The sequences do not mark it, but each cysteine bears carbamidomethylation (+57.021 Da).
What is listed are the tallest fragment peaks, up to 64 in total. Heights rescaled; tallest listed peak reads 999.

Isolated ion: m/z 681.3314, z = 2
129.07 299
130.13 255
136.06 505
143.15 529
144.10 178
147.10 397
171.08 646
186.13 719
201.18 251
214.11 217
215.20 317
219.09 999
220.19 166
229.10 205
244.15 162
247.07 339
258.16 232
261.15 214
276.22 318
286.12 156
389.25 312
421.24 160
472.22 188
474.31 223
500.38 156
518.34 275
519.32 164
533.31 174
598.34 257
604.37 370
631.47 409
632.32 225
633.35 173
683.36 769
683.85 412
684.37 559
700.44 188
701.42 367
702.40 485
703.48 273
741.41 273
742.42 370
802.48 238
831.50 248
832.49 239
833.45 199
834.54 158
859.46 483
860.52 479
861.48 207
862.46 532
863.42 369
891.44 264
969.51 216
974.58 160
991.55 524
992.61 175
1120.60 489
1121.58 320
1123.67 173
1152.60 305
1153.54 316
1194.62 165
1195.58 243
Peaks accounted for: 500.38 = y4, 1120.60 = y9, 389.25 = b3, 862.46 = b7, 286.12 = y2-H2O, 214.11 = a2, 863.42 = b7 iso1, 1121.58 = y9 iso1
Best candidate: QIM[+15.9949]AECLVPER (prob. 0.35)
Measured neutral mass: 1360.648 Da

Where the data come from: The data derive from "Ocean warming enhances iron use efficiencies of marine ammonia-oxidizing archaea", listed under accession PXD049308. Sample source (organism): Nitrosopumilus maritimus SCM1. The study asks how growth temperature and iron availability interact to shape iron requirements and iron use efficiency in the marine ammonia-oxidizing archaeon Nitrosopumilus maritimus SCM1. Cultures were grown at 23, 27 and 32 °C under low-iron (250 nM) and high-iron (1.25 µM) conditions, and whole-cell proteomes were compared. The sample: strain: SCM1; material: whole cells; medium: trace metal clean medium with 1 mM ammonia. Cleaved with trypsin. Instrument | Orbitrap Fusion. MS2 resolution: low (0.5 m/z tolerance).